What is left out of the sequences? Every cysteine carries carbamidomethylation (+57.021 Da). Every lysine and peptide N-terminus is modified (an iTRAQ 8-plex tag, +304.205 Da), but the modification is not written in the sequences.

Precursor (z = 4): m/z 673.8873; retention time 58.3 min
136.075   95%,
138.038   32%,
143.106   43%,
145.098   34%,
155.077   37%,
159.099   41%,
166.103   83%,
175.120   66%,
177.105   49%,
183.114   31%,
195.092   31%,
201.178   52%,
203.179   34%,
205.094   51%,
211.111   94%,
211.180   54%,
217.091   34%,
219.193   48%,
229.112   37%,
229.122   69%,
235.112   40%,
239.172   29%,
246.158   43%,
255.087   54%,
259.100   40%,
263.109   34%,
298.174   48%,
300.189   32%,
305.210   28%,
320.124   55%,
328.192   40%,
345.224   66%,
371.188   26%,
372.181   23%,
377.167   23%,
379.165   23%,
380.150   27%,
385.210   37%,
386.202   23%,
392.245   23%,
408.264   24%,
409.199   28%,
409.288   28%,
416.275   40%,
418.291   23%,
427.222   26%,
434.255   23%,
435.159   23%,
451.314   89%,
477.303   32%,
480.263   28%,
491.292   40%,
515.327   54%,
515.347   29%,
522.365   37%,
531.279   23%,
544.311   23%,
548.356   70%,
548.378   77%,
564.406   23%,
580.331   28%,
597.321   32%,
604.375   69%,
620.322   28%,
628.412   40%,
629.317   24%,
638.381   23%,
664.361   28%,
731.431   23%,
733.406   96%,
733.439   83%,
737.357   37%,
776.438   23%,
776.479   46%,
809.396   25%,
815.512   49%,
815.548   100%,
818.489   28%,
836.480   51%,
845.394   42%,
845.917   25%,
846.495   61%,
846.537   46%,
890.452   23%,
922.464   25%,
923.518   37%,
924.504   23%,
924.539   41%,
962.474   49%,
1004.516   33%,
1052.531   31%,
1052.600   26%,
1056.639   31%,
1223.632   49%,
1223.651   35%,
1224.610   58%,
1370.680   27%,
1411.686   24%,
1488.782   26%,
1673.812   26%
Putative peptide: WLELPLSESEYLIPGLPK
ID confidence: 99%
PTMs: only the fixed ones
Calculated monoisotopic mass: 2691.5349 Da
Matched intensity: 16%
Neutral mass: 2691.520 Da
Ion assignments:
imm Y 136.075
cleaved tag 305.210
y5^2 408.264
y1 451.314
b1 491.292
y2 548.378
b2 604.375
b3 733.406
b4 846.495
b6 1056.639
b10 1488.782

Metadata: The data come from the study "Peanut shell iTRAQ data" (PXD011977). The analysed material came from Arachis hypogaea. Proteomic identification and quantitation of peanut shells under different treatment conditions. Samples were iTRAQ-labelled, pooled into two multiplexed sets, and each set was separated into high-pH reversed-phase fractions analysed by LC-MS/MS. Sample conditions: run type: fraction series; material: shell; extract: high-pH reversed-phase peptide fraction; itraq channels: mixed treatment conditions. The enzyme used for digestion was trypsin. The spectra were recorded on TripleTOF 5600.